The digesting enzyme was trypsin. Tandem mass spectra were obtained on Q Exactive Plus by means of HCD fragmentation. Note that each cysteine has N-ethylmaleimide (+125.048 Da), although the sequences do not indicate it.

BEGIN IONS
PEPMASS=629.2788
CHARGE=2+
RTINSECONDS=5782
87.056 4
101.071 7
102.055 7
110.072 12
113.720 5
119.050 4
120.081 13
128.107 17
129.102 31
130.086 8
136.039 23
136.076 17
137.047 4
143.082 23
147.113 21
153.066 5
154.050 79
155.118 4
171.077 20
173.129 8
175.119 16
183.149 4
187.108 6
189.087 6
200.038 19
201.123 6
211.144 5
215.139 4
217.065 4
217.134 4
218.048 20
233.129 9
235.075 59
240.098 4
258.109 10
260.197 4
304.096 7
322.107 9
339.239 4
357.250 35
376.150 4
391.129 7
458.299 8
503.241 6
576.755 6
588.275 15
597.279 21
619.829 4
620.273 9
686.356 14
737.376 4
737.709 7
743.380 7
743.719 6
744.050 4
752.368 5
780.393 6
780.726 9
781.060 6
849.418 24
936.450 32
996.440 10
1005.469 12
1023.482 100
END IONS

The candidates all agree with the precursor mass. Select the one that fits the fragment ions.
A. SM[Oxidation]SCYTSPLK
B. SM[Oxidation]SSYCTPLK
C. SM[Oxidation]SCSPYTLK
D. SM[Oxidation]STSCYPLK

B, namely SM[Oxidation]SSYCTPLK.

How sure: firm, 99%
Peak assignments:
1023.482 → y8
235.075 → b2
357.250 → y3
936.450 → y7
129.102 → y1-H2O
849.418 → y6
597.279 → prec-CH4SO^2+
147.113 → y1
171.077 → b2-CH4SO
136.076 → Y immonium
686.356 → y5
1005.469 → y8-H2O
258.109 → b3-CH4SO
620.273 → prec-H2O^2+
322.107 → b3
458.299 → y4
130.086 → y1-NH3
304.096 → b3-H2O
391.129 → b4-H2O
503.241 → y8-H2O^2+
576.755 → y9-H2O^2+
211.144 → internal-PL
339.239 → y3-H2O
260.197 → y2
217.065 → b2-H2O
183.149 → internal-PL-CO